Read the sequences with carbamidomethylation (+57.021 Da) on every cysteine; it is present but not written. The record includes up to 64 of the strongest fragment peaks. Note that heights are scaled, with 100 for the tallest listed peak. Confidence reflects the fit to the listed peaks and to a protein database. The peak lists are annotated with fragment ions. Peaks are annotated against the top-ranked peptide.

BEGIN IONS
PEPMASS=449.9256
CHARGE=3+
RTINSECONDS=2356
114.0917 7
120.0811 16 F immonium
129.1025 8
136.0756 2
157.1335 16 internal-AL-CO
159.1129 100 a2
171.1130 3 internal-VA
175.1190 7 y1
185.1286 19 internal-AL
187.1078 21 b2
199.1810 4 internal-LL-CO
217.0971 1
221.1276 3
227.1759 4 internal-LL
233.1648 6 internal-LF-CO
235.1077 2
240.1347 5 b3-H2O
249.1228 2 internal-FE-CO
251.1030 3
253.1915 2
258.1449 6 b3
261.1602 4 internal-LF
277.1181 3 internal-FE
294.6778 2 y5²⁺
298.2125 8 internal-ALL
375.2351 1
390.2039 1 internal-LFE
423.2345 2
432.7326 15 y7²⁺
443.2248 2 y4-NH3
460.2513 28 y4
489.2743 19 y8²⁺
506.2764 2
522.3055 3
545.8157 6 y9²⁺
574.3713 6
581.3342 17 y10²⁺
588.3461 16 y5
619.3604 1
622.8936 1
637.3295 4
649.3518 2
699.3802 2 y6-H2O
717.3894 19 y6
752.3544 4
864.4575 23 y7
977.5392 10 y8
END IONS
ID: SVALLFEKPSTR
ID confidence: very high
Not ruled out: none
PTMs: none; Molecular formula: C61H102N16O18; Intensity explained: 87%; Bond coverage: 8 of 11; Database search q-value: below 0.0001; Protein's organism: Frankia alni; Order not fixed by the main ion series: S1-V2, P9-T11

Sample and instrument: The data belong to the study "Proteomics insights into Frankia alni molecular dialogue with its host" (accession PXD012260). Organism(s): Frankia alni ACN14a. Recorded for this sample: strain: ACN14a. Cleaved with trypsin. Acquisition instrument: Q Exactive.